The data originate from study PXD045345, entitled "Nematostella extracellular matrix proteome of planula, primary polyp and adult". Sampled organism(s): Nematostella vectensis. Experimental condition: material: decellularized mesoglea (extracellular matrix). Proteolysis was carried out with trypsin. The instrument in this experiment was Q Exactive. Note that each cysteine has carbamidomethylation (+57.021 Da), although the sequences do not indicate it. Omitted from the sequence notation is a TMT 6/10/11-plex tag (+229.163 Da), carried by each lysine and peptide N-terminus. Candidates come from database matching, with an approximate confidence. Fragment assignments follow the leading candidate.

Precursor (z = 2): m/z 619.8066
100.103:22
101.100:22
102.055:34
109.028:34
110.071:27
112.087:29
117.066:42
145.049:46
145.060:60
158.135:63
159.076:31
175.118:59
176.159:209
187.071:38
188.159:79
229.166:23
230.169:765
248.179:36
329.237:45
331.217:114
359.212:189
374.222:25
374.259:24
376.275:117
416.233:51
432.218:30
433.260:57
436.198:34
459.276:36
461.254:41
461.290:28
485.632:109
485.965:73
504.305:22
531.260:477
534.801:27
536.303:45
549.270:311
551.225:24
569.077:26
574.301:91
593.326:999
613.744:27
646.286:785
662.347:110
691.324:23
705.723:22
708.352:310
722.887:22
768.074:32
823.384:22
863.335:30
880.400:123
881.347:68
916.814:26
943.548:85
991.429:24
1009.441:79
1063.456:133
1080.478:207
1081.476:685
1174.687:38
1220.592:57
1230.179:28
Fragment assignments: 376.275: y1, 536.303: y2, 593.326: y3, 708.352: y4, 823.384: y5, 880.400: y6, 359.212: b1, 416.233: b2, 531.260: b3, 646.286: b4, 863.335: b6, 691.324: y4-NH3, 331.217: a1, 102.055: Imm-E, 230.169: tag ion
Peptide candidates:
* EGDN[+0.9840]GCK, very high, 99%
Modified residues: deamidation on N4
Theoretical neutral mass: 1237.6014 Da
Precursor error: -2.3 ppm
Intensity explained: 54%
Source protein: EGF-like domain-containing protein (NEMVEDRAFT_v1g182469, A7RVN4)
Species: Nematostella vectensis